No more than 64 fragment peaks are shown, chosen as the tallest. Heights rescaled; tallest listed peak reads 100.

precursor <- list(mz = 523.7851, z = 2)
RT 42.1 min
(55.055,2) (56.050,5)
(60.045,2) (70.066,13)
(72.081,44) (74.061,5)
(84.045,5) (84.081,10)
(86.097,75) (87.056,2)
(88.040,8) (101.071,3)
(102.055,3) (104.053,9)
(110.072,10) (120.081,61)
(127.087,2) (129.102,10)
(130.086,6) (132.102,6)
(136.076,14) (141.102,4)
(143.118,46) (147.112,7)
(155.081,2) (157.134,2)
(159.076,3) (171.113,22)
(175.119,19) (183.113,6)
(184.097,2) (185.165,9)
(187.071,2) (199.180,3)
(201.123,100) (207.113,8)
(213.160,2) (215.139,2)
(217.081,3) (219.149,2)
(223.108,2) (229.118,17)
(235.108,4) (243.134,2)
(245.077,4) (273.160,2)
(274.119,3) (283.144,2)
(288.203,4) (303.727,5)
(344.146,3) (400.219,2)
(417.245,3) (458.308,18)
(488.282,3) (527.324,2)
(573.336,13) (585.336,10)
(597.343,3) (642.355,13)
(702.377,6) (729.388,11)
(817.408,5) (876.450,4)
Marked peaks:
m/z 86.097: imm. L/I
m/z 120.081: imm. F
m/z 143.118: a2
m/z 72.081: imm. V
m/z 171.113: b2
m/z 175.119: y1
m/z 70.066: imm. P
m/z 642.355: y6
m/z 729.388: y7
m/z 585.336: y5
m/z 207.113: FS-CO internal
m/z 84.045: imm. E-H2O
m/z 235.108: FS internal
m/z 876.450: y8
m/z 488.282: y4
m/z 102.055: imm. E
m/z 417.245: y3
m/z 215.139: LE-CO internal
m/z 400.219: y3-NH3
m/z 127.087: GP-CO internal
m/z 60.045: imm. S
m/z 155.081: GP internal
m/z 243.134: LE internal
Hits:
#1 AVFSGPALER: 99%
PTMs: none; Formula: C47H75N13O14; Monoisotopic mass: 1045.5556 Da; Mass error: +0.0 ppm; Intensity explained: 52%; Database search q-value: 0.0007; Protein match: Ribose-phosphate pyrophosphokinase (prsA, A0A3F3HGJ3); Organism: Fructobacillus tropaeoli; Cleavage: one end was not made by the enzyme

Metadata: The origin of the sample is Fructobacillus tropaeoli. Conditions of this sample: strain: CRL 2034; material: cell-free extract; medium: MRSf; time: 24 h growth; extract: size-exclusion chromatography selenium peak fraction, trypsin digest. Digestion was done with trypsin. Instrument = Q Exactive HF; fragmentation = HCD.